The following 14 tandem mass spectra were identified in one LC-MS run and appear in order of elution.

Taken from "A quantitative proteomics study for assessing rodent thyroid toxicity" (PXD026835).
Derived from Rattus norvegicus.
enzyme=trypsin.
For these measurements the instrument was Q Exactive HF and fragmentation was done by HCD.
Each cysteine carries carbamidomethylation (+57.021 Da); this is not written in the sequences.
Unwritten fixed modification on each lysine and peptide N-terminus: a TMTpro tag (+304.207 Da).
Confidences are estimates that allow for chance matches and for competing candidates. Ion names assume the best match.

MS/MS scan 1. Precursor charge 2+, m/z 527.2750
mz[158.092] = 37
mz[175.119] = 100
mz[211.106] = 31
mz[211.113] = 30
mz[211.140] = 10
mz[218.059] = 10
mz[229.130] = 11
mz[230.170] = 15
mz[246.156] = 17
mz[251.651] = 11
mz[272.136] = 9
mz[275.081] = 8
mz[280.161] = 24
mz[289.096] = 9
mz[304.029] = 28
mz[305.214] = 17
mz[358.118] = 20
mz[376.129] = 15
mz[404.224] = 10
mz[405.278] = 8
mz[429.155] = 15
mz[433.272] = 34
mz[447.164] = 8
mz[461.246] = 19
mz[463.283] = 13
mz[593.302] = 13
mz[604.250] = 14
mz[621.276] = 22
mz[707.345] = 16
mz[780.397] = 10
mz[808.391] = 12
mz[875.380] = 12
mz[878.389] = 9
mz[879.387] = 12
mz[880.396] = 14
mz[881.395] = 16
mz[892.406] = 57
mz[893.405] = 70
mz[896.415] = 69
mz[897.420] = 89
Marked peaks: 175.12 y1, 158.09 y1-NH3, 433.27 b1, 621.28 y6, 461.25 y5, 246.16 y2, 305.21 whole tag, 707.35 b4, 376.13 internal CGGT, 604.25 y6-NH3, 593.30 b2, 808.39 b5, 229.13 y2-NH3, 780.40 a5, 404.22 y4, 275.08 internal CGG, 405.28 a1
Ranking:
- QCGGTAR (confident)
Formula: C35[13C]7H73N13[15N]2O14S | Theoretical neutral mass: 1052.5358 Da | Protein match: Amine oxidase [flavin-containing] A (Maoa, P21396) | Measured neutral mass: 1052.535 Da

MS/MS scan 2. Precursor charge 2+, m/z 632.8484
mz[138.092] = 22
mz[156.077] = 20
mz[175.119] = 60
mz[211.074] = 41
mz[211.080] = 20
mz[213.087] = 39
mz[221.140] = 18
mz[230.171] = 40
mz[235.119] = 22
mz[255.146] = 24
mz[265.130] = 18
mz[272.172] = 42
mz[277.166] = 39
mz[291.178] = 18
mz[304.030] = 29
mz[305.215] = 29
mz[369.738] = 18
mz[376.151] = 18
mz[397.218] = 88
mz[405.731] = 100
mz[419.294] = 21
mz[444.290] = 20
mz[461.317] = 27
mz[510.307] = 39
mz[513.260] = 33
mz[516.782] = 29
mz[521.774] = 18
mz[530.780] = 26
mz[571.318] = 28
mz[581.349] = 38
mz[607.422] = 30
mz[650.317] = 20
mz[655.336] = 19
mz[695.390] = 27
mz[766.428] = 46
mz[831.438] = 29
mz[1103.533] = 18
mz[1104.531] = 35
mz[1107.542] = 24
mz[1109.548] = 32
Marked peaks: 175.12 y1, 272.17 y2, 831.44 y6, 305.22 whole tag, 571.32 b2, 255.15 y2-NH3
Ranking:
- EHHWVPR (probable)
Formula: C52[13C]7H86N16[15N]2O13 | Theoretical neutral mass: 1263.6797 Da | Measured neutral mass: 1263.682 Da

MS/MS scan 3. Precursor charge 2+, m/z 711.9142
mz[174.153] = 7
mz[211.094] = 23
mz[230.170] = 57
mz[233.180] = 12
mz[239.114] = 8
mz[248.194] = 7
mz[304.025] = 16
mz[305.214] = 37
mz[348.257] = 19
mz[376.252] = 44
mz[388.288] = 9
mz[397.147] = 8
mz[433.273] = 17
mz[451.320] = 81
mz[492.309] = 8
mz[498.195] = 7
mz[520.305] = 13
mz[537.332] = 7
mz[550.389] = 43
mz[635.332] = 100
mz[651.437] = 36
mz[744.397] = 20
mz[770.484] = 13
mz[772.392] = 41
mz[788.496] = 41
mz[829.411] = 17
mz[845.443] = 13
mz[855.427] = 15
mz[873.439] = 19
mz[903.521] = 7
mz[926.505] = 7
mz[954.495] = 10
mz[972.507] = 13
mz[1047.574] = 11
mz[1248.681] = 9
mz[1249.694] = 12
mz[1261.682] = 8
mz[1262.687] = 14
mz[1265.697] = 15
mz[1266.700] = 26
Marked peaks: 635.33 b4, 451.32 y1, 376.25 b1, 550.39 y2, 772.39 b5, 788.50 y4, 305.21 whole tag, 651.44 y3, 744.40 a5, 873.44 b6, 348.26 a1, 433.27 b2, 855.43 b6-H2O, 845.44 a6, 520.31 b3, 770.48 y4-H2O, 972.51 b7, 1047.57 y7, 954.50 b7-H2O, 492.31 a3, 397.15 internal GSDH, 239.11 internal HT, 903.52 y5
Ranking:
- AGSDHTVK (confident)
Formula: C49[13C]14H105N13[15N]4O19 | Theoretical neutral mass: 1421.8124 Da | Protein match: Peroxisomal bifunctional enzyme (Ehhadh, P07896) | Measured neutral mass: 1421.814 Da

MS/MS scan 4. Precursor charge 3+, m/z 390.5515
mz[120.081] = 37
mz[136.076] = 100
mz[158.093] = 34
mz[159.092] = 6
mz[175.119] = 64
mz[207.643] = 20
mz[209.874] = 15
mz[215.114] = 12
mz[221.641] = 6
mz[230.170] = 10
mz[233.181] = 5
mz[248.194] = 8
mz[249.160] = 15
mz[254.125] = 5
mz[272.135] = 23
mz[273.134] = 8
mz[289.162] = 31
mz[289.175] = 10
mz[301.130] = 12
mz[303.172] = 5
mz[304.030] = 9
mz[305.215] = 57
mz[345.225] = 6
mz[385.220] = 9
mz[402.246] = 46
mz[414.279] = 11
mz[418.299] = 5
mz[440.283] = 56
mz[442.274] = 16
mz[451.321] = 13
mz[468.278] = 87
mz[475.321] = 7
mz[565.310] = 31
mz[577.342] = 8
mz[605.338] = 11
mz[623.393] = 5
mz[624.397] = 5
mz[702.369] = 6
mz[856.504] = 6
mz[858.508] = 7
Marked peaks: 136.08 immonium Y, 468.28 b1, 175.12 y1, 305.22 whole tag, 440.28 a1, 402.25 y4, 158.09 y1-NH3, 565.31 y5, 289.16 y3, 272.14 y3-NH3, 215.11 y2-NH3, 301.13 internal HY, 605.34 b2, 385.22 y4-NH3, 273.13 internal HY-CO, 577.34 a2, 702.37 y6, 303.17 b2^2
Ranking:
- YHYLGGR (confident)
Formula: C48[13C]7H81N13[15N]2O13 | Theoretical neutral mass: 1168.6314 Da | Measured neutral mass: 1168.633 Da

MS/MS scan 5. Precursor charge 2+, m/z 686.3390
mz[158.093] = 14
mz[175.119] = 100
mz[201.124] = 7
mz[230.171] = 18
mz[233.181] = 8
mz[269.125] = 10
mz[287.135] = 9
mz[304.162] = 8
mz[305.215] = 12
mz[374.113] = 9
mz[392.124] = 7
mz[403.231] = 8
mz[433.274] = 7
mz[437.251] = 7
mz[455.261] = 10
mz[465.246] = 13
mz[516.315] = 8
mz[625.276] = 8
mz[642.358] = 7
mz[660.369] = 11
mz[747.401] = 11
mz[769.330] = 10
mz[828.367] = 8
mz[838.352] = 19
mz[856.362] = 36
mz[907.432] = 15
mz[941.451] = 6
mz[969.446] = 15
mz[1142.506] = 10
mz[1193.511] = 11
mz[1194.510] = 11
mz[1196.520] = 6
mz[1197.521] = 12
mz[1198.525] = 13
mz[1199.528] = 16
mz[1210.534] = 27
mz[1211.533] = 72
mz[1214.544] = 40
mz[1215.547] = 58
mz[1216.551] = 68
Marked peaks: 175.12 y1, 856.36 b5, 838.35 b5-H2O, 969.45 b6, 907.43 y8, 158.09 y1-NH3, 465.25 b1, 305.22 whole tag, 660.37 y6, 747.40 y7, 769.33 b4, 287.14 y2-NH3, 828.37 a5, 304.16 y2, 625.28 b2, 516.32 y4, 403.23 y3, 437.25 a1, 392.12 internal CSGS, 642.36 y6-H2O, 941.45 a6
Ranking:
- CCSGSLVER (confident)
Formula: C48[13C]7H95N15[15N]2O19S2 | Theoretical neutral mass: 1370.6607 Da | Protein match: Albumin (Alb, P02770) | Measured neutral mass: 1370.663 Da

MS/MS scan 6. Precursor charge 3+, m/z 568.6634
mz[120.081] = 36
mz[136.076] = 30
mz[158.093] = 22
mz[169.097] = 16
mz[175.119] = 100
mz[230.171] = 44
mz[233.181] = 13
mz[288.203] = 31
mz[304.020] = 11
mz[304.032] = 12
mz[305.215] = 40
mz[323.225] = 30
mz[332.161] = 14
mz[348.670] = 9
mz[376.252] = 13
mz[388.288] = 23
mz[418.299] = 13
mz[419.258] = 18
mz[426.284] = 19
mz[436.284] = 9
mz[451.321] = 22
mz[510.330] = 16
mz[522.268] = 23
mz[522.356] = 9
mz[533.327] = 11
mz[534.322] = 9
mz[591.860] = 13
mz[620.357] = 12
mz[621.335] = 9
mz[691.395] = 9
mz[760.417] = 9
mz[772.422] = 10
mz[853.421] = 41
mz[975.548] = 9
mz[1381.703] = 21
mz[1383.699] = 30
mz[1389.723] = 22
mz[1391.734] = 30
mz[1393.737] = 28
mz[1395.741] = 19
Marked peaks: 175.12 y1, 853.42 y7, 305.22 whole tag, 120.08 immonium F, 136.08 immonium Y, 522.27 y4, 158.09 y1-NH3, 426.28 b2^2, 419.26 b1, 510.33 b4^2, 332.16 internal PAY, 591.86 b5^2
Ranking:
- NKPAYFAER (confident)
Formula: C66[13C]14H124N16[15N]4O20 | Theoretical neutral mass: 1702.9652 Da | Protein match: Annexin A4 (Anxa4, P55260) | Measured neutral mass: 1702.968 Da

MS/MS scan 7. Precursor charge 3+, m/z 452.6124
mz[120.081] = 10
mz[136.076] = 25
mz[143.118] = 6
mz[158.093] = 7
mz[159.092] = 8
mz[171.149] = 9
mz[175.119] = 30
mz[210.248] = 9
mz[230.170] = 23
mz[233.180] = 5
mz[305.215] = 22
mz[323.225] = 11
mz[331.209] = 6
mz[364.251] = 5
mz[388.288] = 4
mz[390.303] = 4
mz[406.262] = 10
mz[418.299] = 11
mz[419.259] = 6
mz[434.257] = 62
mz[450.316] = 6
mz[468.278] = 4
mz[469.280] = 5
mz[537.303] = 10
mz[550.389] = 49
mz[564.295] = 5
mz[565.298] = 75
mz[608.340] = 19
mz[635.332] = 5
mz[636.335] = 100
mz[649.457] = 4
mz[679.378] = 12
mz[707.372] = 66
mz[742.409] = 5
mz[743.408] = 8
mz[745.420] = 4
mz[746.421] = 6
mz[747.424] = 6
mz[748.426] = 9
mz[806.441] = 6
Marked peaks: 636.34 b3, 565.30 b2, 707.37 b4, 434.26 b1, 550.39 y2, 305.22 whole tag, 608.34 a3, 679.38 a4, 406.26 a1, 537.30 a2, 806.44 b5, 649.46 y3
Ranking:
- EMAAVVK (confident)
Formula: C48[13C]14H108N10[15N]4O16S | Theoretical neutral mass: 1354.8140 Da | Protein match: Aspartate aminotransferase, mitochondrial (Got2, P00507) | Measured neutral mass: 1354.815 Da

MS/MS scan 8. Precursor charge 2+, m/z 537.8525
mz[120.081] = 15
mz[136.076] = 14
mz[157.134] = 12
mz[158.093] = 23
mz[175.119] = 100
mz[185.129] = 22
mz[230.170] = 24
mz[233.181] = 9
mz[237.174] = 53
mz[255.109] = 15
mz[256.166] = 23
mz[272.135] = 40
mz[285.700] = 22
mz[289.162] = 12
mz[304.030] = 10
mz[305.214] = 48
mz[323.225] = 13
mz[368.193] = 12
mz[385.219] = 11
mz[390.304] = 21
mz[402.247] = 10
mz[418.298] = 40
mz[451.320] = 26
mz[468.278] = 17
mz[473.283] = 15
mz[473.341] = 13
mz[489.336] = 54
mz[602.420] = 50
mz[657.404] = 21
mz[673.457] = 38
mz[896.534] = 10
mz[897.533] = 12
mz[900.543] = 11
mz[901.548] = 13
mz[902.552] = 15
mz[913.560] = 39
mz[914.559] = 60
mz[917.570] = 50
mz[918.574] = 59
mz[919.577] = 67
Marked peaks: 175.12 y1, 489.34 b2, 602.42 b3, 305.21 whole tag, 272.14 y2-NH3, 418.30 b1, 673.46 b4, 256.17 internal ALA, 158.09 y1-NH3, 657.40 y6, 390.30 a1, 473.28 y4, 289.16 y2, 385.22 y3-NH3, 402.25 y3
Ranking:
- IALALNR (confident)
Formula: C42[13C]7H88N12[15N]2O12 | Theoretical neutral mass: 1073.6882 Da | Protein match: Protein transport protein Sec31A (Sec31a, Q9Z2Q1) | Measured neutral mass: 1073.690 Da

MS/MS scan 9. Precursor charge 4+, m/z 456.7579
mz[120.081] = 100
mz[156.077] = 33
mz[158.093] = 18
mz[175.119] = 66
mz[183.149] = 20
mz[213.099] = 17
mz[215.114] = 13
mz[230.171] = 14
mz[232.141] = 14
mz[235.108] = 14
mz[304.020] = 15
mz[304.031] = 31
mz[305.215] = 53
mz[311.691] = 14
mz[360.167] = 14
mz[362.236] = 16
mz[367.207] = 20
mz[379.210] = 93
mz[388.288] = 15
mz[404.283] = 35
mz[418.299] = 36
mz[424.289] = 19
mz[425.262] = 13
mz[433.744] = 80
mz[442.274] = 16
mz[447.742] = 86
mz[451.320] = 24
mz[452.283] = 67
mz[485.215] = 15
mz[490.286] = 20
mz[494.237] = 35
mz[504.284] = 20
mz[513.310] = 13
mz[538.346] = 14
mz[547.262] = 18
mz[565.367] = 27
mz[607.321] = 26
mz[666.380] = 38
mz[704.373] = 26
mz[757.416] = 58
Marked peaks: 120.08 immonium F, 379.21 y3, 447.74 b5^2, 175.12 y1, 757.42 b4, 305.22 whole tag, 418.30 b1, 494.24 y4, 607.32 y5, 704.37 y6, 504.28 b6^2, 158.09 y1-NH3, 232.14 y2, 215.11 y2-NH3
Ranking:
- LSHDHLLPLDFGR (confident)
Formula: C77[13C]7H131N21[15N]2O22 | Theoretical neutral mass: 1823.0015 Da | Protein match: Transferrin receptor protein 2 (Tfr2, B2GUY2) | Measured neutral mass: 1823.002 Da

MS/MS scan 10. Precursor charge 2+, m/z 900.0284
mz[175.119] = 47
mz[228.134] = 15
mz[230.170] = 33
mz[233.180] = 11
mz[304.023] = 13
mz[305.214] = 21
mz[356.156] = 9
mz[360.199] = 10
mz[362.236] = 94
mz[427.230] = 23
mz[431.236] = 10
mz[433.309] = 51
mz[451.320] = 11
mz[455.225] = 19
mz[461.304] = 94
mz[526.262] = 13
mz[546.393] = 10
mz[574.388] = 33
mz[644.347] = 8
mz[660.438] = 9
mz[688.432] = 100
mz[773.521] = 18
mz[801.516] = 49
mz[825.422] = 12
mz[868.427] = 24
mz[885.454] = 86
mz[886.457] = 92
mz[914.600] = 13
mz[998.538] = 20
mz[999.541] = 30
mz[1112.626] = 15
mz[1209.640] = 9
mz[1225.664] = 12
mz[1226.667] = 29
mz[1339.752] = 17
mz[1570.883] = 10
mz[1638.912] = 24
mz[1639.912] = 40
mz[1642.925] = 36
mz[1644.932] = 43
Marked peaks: 688.43 b4, 461.30 b2, 362.24 b1, 886.46 y10 iso1, 885.45 y10, 433.31 a2, 801.52 b5, 175.12 y1, 574.39 b3, 868.43 y10-NH3, 305.21 whole tag, 998.54 y11, 455.23 internal PGSGGV, 773.52 a5, 228.13 internal IN, 914.60 b6, 1225.66 y13, 360.20 y3, 431.24 y4, 546.39 a3, 356.16 internal PGSGG, 660.44 a4, 644.35 y7
Ranking:
- GVINIIPGSGGVAGQR (confident)
Formula: C72[13C]7H136N22[15N]2O23 | Theoretical neutral mass: 1798.0386 Da | Protein match: 10-formyltetrahydrofolate dehydrogenase (Aldh1l2, A0A8I5ZRH3) | Measured neutral mass: 1798.042 Da

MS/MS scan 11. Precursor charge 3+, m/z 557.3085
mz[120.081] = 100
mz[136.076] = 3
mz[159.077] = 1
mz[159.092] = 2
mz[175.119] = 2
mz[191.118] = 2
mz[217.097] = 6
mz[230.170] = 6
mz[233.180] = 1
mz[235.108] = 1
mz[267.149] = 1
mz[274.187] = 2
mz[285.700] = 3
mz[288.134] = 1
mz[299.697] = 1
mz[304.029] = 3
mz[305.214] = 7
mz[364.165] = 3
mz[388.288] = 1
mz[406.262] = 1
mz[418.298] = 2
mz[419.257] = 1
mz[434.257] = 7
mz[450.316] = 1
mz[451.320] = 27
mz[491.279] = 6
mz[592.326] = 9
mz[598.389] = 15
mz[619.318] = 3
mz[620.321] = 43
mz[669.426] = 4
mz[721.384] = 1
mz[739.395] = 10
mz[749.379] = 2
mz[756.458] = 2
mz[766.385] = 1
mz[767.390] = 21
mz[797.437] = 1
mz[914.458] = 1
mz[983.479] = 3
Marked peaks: 120.08 immonium F, 620.32 b3, 451.32 y1, 767.39 b4, 598.39 y2, 739.40 a4, 592.33 a3, 305.21 whole tag, 434.26 b1, 491.28 b2, 217.10 internal FS-H2O, 669.43 y3, 983.48 b6-H2O, 756.46 y4, 749.38 b4-H2O, 914.46 b5, 235.11 internal FS, 299.70 y2^2, 406.26 a1, 159.08 internal SA
Ranking:
- EGEFFSAFK (confident)
Formula: C67[13C]14H118N12[15N]4O21 | Theoretical neutral mass: 1668.9009 Da | Protein match: Xanthine dehydrogenase/oxidase (Xdh, P22985) | Measured neutral mass: 1668.904 Da

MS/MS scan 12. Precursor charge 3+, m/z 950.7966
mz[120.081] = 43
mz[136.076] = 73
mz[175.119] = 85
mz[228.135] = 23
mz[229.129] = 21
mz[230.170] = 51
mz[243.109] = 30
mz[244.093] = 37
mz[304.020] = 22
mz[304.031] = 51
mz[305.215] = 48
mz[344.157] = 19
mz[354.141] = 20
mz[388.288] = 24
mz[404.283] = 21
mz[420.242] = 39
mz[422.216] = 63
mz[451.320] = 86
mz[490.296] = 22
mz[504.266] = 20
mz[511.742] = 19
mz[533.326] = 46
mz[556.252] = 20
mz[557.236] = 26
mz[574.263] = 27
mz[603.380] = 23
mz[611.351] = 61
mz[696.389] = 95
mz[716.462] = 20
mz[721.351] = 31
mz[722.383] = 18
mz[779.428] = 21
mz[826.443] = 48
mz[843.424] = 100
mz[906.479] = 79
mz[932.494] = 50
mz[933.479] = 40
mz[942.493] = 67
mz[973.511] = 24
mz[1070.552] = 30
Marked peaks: 843.42 b4, 696.39 b3, 451.32 y1, 136.08 immonium Y, 942.49 b5, 611.35 y2, 305.22 whole tag, 826.44 y4, 533.33 b2, 120.08 immonium F, 420.24 b1, 244.09 internal QD, 1070.55 b6, 973.51 y5, 228.14 internal VQ, 779.43 b4-CH4SO, 722.38 y3-NH3
Ranking:
- DLYM[Oxidation]VQDQQMYAAFSQCK (confident)
Formula: C112[13C]14H194N26[15N]4O38S3 | Theoretical neutral mass: 2849.3684 Da | Protein match: Dihydropyrimidinase (Dpys, Q63150) | Measured neutral mass: 2849.368 Da

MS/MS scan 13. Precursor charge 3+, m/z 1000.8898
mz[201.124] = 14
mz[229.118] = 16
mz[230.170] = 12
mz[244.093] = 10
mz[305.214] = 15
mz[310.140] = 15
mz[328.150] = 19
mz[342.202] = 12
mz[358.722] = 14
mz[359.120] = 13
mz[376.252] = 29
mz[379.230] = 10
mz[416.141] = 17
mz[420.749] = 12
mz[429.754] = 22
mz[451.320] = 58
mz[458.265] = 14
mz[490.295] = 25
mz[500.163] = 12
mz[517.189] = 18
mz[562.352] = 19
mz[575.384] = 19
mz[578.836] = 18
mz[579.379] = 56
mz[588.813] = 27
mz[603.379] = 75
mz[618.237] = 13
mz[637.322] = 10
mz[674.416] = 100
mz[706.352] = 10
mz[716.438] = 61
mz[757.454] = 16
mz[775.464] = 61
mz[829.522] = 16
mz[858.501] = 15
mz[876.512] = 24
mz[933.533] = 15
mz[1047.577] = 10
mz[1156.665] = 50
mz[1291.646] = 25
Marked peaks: 674.42 b5, 603.38 b4, 716.44 y3, 775.46 b6, 451.32 y1, 579.38 y2, 1156.67 y7, 376.25 b1, 490.30 b3, 1291.65 b11, 876.51 b7, 328.15 internal PTE, 562.35 y2-NH3, 575.38 a4, 578.84 y7^2, 416.14 internal GNED, 757.45 b6-H2O, 829.52 y4, 229.12 internal DI, 305.21 whole tag, 933.53 b8, 310.14 internal PTE-H2O, 858.50 b7-H2O, 201.12 internal DI-CO, 358.72 y3^2, 359.12 internal NED, 342.20 internal DIL, 244.09 internal NE, 1047.58 b9, 706.35 internal PTEIHQ
Ranking:
- AGGLATTGNEDILDIVPTEIHQK (confident)
Formula: C119[13C]14H220N30[15N]4O43 | Theoretical neutral mass: 2999.6425 Da | Protein match: Fructose-1,6-bisphosphatase 1 (Fbp1, P19112) | Measured neutral mass: 2999.648 Da

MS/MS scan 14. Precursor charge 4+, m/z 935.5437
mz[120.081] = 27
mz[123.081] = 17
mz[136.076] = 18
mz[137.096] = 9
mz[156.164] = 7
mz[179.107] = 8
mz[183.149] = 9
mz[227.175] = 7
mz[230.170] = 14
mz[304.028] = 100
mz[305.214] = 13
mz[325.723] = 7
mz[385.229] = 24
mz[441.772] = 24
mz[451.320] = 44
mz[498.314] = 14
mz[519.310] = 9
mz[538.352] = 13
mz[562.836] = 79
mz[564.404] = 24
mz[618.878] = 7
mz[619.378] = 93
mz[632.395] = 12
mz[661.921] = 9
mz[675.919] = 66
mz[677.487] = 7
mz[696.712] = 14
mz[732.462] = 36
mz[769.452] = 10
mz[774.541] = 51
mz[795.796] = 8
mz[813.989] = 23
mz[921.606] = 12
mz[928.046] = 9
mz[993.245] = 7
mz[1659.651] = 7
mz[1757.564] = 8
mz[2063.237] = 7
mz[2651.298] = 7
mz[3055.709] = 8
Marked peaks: 619.38 b8^2, 562.84 b7^2, 675.92 b9^2, 774.54 y4, 451.32 y1, 732.46 b10^2, 120.08 immonium F, 385.23 b4^2, 564.40 y2, 441.77 b5^2, 813.99 b11^2, 136.08 immonium Y, 498.31 b6^2, 305.21 whole tag, 632.40 b3, 921.61 y5, 769.45 b4, 519.31 b2, 928.05 b13^2, 227.18 internal LL, 677.49 y3
Ranking:
- VDIHLLELLLYVEEFDASLLTSFPLLK (confident)
Formula: C166[13C]14H286N32[15N]4O48 | Theoretical neutral mass: 3738.1396 Da | Measured neutral mass: 3738.146 Da